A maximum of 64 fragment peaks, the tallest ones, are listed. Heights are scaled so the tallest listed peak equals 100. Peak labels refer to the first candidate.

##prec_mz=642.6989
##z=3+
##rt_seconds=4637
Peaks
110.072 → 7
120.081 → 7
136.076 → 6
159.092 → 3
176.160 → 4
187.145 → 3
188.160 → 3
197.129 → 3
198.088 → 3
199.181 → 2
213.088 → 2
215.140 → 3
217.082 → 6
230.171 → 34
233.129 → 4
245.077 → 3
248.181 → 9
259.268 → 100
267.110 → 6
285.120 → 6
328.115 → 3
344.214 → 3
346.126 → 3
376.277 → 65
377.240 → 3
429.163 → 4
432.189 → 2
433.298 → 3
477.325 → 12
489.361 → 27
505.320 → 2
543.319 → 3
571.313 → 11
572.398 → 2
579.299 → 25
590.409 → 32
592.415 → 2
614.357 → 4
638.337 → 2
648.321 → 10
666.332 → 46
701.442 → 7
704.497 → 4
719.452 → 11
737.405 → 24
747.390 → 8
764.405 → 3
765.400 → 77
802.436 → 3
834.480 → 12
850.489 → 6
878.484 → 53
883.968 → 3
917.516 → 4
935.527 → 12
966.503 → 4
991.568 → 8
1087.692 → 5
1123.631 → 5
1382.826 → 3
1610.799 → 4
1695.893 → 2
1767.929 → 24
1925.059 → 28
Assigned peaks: 376.277 is y1; 489.361 is y2; 590.409 is y3; 719.452 is y4; 834.480 is y5; 935.527 is y6; 377.240 is b1; 579.299 is b3; 666.332 is b4; 765.400 is b5; 878.484 is b6; 991.568 is b7; 572.398 is y3-H2O; 701.442 is y4-H2O; 917.516 is y6-H2O; 648.321 is b4-H2O; 747.390 is b5-H2O; 638.337 is a4; 737.405 is a5; 850.489 is a6; 187.145 is int(LT-CO); 197.129 is int(LT-H2O); 215.140 is int(LT); 217.082 is int(TD); 245.077 is int(DE); 328.115 is int(TDE-H2O); 346.126 is int(TDE); 120.081 is Imm-F; 230.171 is cleaved tag
Possible peptides:
1. [+229.1629]-FSDSVLLTDETIK[+229.1629] | 99%
Modified residues: a TMT 6/10/11-plex tag on the N-terminus and a TMT 6/10/11-plex tag on K13; Elemental formula: C81[13C]8H146N16[15N]2O28; Calculated monoisotopic mass: 1925.0763 Da; Explained intensity: 63%; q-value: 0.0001; Organism: Bacillus subtilis

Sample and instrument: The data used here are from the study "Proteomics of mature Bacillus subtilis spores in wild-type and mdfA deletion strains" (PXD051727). Species: Bacillus subtilis PY79. Recorded for this sample: strain: PY79; material: mature spores; extract: high pH reversed-phase peptide fraction; fraction: 4. The peptides come from proteins digested with trypsin. Acquisition instrument: Orbitrap Fusion.